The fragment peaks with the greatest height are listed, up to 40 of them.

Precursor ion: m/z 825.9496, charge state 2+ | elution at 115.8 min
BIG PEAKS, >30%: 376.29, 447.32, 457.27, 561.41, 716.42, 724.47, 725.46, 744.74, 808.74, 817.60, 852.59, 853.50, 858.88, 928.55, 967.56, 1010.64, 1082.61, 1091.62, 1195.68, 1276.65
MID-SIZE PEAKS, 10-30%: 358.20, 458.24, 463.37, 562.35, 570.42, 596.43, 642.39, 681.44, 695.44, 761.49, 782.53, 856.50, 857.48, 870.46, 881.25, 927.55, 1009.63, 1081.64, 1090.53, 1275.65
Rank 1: [Acetyl]-TTLVLDNGAYNAK[TMT6plex]
Estimated confidence: secure, 99%
Molecular formula: C70[13C]4H120N17[15N]O24
Calculated mass: 1649.8827 Da
Mass error: +1.2 ppm
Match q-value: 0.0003
Organism: Homo sapiens
Observed mass: 1649.885 Da
Residues whose order the peaks leave open: T1-L3, D6-N7
Explained peaks: 358.20: b3+; 376.29: y1+; 447.32: y2+; 457.27: b4+; 561.41: y3+; 562.35: y3+ 13C; 570.42: b5+; 724.47: y4+; 782.53: b7-NH3+; 852.59: y6+; 856.50: b8+; 927.55: b9+; 1081.64: y8+; 1090.53: b10+; 1275.65: b12+

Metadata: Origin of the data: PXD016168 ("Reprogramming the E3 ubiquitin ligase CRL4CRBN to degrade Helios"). The origin of the sample is Homo sapiens. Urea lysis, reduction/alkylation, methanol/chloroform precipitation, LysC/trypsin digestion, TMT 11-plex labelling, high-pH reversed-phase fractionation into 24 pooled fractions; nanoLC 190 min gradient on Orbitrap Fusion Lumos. Recorded for this sample: run type: fraction series; strain: Jurkat; material: cells; health: T-cell acute lymphoblastic leukemia cell line; time: 4 hours; tmt channels: vehicle (DMSO) x3, ALV1 1 µM, ALV2 1 µM; fraction: 23. Protein digestion was performed with trypsin. Measured on Orbitrap Fusion Lumos (CID). Fragments were measured at unit resolution, so match them within 0.5 m/z.